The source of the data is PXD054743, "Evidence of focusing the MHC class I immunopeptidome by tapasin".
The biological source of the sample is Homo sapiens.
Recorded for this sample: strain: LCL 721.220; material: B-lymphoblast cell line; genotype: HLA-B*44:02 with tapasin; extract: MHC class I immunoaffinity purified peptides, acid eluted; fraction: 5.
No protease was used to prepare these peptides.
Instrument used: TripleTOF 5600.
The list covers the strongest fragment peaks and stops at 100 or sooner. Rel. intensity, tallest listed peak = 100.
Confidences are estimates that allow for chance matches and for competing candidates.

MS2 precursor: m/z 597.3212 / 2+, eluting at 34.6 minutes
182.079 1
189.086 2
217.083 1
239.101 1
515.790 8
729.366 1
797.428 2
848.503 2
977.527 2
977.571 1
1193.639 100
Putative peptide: SEEARRLLGY (strong, 90%)
Elemental formula: C51H84N16O17
Calculated mass: 1192.6200 Da
Error: +6.5 ppm
Intensity explained: 8%
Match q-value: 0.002
Taxon: Homo sapiens
Neutral mass: 1192.628 Da
Order not fixed by the main ion series: S1-E2, A4-R6
Peak annotations: y1+ = 182.079, a2+ = 189.086, b2+ = 217.083, y2+ = 239.101, b6+ = 729.366, y7+ = 848.503, y8+ = 977.571